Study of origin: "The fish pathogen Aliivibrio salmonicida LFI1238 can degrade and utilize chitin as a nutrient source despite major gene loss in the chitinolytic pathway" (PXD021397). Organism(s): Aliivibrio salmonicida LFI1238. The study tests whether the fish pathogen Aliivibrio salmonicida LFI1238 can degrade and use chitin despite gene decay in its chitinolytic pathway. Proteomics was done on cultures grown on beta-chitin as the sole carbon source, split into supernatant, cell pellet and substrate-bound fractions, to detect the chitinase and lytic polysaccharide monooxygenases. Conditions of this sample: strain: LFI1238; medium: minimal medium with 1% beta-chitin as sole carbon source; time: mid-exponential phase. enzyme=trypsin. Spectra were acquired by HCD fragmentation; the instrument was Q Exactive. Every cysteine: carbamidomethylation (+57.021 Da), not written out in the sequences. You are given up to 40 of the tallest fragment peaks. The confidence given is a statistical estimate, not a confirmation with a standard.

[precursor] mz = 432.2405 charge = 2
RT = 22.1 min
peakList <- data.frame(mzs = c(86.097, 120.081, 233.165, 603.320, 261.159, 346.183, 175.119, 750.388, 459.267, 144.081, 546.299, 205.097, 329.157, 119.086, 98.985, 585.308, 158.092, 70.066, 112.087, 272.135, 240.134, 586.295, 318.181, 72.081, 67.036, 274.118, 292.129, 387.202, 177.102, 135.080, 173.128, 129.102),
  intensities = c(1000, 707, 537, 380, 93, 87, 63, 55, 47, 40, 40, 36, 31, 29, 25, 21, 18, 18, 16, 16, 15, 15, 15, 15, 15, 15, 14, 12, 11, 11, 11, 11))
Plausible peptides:
1. LFGSIGNR (0.99)
Bond coverage: 6 of 7
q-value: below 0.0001
From protein: Large ribosomal subunit protein bL9 (rplI, B6EMP3)
Location: 89-96
Taxon: Aliivibrio salmonicida
Order not fixed by the main ion series: G6-N7
Peak annotations: 86.10 imm. L/I, 112.09 imm. R-NH3, 120.08 imm. F, 158.09 y1-NH3, 175.12 y1, 177.10 internal-FG-CO, 205.10 internal-FG, 233.17 a2, 261.16 b2, 272.14 y2-NH3, 274.12 internal-FGS-H2O, 292.13 internal-FGS, 318.18 b3, 329.16 y3-NH3, 346.18 y3, 387.20 b4-H2O, 459.27 y4, 546.30 y5, 585.31 y6-H2O, 586.30 y6-NH3, 603.32 y6, 750.39 y7